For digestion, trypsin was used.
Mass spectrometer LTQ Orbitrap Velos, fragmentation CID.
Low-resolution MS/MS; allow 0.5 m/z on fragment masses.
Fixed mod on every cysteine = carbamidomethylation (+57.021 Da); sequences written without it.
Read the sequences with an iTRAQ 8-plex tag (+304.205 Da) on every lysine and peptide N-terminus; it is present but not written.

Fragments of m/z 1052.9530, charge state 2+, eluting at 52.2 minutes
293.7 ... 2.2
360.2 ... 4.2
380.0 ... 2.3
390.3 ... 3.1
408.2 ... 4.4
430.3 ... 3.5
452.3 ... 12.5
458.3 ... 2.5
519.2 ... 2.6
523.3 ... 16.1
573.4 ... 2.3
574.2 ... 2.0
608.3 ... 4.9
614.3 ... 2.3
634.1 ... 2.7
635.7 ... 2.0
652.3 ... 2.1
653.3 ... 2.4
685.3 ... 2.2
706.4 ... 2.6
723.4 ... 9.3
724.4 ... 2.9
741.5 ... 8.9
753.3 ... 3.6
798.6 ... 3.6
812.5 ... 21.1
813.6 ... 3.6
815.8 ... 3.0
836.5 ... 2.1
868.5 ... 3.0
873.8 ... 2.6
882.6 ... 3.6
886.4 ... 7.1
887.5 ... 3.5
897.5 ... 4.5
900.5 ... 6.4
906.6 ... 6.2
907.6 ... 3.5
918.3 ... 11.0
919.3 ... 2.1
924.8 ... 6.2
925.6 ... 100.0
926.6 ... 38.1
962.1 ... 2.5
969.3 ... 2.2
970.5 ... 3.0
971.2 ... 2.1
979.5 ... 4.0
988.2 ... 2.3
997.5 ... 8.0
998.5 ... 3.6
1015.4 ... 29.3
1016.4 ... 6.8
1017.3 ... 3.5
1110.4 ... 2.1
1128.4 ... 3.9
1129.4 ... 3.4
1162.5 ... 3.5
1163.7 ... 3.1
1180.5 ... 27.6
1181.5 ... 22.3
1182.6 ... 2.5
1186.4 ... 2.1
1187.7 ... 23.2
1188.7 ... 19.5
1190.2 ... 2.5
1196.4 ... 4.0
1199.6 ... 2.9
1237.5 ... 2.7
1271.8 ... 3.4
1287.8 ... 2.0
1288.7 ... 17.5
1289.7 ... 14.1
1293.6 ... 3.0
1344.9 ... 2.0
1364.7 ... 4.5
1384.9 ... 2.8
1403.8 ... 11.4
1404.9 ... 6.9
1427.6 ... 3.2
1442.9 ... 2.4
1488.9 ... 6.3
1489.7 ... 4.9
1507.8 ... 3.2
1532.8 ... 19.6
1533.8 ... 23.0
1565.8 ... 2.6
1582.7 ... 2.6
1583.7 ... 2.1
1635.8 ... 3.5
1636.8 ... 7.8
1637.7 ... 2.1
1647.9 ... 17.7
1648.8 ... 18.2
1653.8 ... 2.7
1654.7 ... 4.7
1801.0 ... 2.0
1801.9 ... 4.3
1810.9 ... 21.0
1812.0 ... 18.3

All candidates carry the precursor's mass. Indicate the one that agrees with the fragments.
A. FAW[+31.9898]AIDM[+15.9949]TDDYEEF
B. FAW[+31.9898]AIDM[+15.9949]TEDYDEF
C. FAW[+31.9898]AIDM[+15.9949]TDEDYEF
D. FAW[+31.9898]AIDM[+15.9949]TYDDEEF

C - FAW[+31.9898]AIDM[+15.9949]TDEDYEF. Counting the matched b and y ions gives 15 for A, 16 for B, 19 for C and 14 for D.

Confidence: very likely
Interpreted peaks: b1 at 452.3, y3 at 458.3, b2 at 523.3, y4 at 573.4, y5-NH3 at 685.3, b3-H2O at 723.4, b3 at 741.5, b4 at 812.5, b4 iso1 at 813.6, y7-H2O at 900.5, y7 at 918.3, y7 iso1 at 919.3, b5 at 925.6, b5 iso1 at 926.6, y9-H2O at 1162.5, y9-H2O iso1 at 1163.7, y9 at 1180.5, y9 iso1 at 1181.5, b7 at 1187.7, b7 iso1 at 1188.7, b8 at 1288.7, b8 iso1 at 1289.7, y10 at 1293.6, y11 at 1364.7, b9 at 1403.8, b9 iso1 at 1404.9, b10 at 1532.8, b10 iso1 at 1533.8, y12 at 1582.7, y12 iso1 at 1583.7, y13-H2O at 1635.8, b11 at 1647.9, b11 iso1 at 1648.8, y13 at 1653.8, b12 at 1810.9, b12 iso1 at 1812.0